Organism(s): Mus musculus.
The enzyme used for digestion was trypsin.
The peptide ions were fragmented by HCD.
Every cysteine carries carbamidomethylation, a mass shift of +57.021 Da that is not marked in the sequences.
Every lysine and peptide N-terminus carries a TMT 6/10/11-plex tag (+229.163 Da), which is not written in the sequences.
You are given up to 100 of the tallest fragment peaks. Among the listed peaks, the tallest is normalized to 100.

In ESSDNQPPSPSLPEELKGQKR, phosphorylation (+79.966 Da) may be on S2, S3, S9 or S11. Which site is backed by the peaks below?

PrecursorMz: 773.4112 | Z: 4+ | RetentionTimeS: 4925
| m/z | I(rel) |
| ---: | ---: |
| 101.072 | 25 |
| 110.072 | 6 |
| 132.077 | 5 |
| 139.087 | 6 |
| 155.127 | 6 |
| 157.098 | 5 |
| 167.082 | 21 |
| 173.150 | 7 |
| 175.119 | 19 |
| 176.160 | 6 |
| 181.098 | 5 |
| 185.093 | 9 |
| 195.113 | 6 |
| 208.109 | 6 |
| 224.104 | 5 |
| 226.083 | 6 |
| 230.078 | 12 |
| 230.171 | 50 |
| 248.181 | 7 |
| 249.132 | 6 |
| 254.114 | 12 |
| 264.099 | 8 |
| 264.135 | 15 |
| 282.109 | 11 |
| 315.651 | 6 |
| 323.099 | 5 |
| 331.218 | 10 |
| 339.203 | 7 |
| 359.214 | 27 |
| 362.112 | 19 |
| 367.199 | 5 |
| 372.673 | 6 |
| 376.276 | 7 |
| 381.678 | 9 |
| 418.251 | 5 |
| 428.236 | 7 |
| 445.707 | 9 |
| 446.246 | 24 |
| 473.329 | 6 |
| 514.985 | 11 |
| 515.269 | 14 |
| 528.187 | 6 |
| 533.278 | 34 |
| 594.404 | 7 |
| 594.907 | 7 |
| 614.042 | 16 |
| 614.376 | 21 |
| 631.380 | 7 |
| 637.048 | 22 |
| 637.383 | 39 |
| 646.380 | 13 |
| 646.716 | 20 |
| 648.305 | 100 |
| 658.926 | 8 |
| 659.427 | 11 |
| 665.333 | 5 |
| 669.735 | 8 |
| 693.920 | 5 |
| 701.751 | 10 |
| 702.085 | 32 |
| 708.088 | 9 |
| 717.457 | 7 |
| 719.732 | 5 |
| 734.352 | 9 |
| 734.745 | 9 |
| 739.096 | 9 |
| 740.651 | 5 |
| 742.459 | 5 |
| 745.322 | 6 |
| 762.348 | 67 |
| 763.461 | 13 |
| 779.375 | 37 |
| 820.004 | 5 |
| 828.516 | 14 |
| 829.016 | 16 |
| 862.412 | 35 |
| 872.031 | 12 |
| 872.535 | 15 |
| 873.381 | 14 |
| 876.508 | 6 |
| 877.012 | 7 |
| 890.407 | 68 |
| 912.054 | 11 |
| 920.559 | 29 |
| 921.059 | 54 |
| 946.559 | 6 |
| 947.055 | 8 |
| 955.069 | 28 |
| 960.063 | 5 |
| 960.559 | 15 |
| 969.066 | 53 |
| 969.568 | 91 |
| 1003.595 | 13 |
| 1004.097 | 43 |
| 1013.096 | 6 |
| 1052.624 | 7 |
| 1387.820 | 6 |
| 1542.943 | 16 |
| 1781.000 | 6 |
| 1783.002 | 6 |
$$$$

Position of the modification: S9. Written out: ESSDNQPPS[+79.9663]PSLPEELKGQKR. Looking at y(12) 3+ at 614.042, y(11) 2+ at 872.031 and y(12) 2+ at 920.559, the match is with S9, not with S11. On the basis of b(4) at 648.305, b(5) at 762.348 and b(6) at 890.407, the site that fits is S9, not S3. Evidence: b(4) at 648.305, b(5) at 762.348 and b(6) at 890.407. Fits S9. Does not fit S2.

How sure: high
Ion assignments:
175.119  y(1)
717.457  y(4)
594.404  y(6) 2+
658.926  y(7) 2+
1542.943  y(9)
514.985  y(9) 3+
828.516  y(10) 2+
872.031  y(11) 2+
920.559  y(12) 2+
614.042  y(12) 3+
359.214  b(1)
446.246  b(2)
533.278  b(3)
648.305  b(4)
762.348  b(5)
890.407  b(6)
763.461  y(9)-NH3 2+
820.004  y(10)-NH3 2+
955.069  y(13)-H3PO4 2+
1003.595  y(14)-H3PO4 2+
428.236  b(2)-H2O
515.269  b(3)-H2O
745.322  b(5)-NH3
873.381  b(6)-NH3
331.218  a(1)
418.251  a(2)
734.352  a(5)
862.412  a(6)
362.112  int PPS[+79.9663]
101.072  Imm-Q
230.171  whole tag
594.907  y(6) 2+ isotope
614.376  y(12) 3+ isotope
659.427  y(7) 2+ isotope
829.016  y(10) 2+ isotope
872.535  y(11) 2+ isotope
921.059  y(12) 2+ isotope